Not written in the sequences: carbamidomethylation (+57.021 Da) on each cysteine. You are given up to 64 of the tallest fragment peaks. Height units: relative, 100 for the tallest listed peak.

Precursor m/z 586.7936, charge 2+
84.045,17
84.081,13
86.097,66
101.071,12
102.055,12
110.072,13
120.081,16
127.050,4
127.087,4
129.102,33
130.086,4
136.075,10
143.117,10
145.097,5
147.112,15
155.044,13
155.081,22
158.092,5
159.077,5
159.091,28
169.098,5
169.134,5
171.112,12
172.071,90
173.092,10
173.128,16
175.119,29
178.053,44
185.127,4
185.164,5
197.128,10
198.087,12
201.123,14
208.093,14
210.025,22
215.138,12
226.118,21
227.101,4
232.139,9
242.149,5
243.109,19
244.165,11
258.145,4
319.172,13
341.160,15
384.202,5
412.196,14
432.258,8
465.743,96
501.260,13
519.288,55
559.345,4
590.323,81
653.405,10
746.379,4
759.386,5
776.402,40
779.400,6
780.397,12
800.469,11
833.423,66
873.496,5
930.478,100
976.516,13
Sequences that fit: {"GNAPGWASLSGR": "99%"}
Modified residues: none; Elemental formula: C50H77N17O16; Monoisotopic mass: 1171.5734 Da; Precursor mass error: -0.7 ppm; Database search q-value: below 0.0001; From protein: Probable allantoicase (alc, A0A9R0U794); Residues: 254-265
Peak identities:
86.097  Imm-L/I
127.087  PG-CO internal
155.044  b2-NH3
155.081  PG internal
158.092  y1-NH3
159.077  AS internal
159.091  Imm-W
169.098  AP internal
172.071  b2
173.128  SL-CO internal
175.119  y1
201.123  SL internal
226.118  APG internal
232.139  y2
243.109  b3
258.145  LSG internal
319.172  y3
341.160  PGW internal
412.196  APGW internal
432.258  y4
465.743  y9(2+)
501.260  y10(2+)
519.288  y5
590.323  y6
759.386  y7-NH3
776.402  y7
833.423  y8
930.478  y9

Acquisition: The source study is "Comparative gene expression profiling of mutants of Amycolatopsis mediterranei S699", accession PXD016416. The material is from Amycolatopsis mediterranei S699. Proteolysis was carried out with trypsin. The experiment used Q Exactive as its mass spectrometer.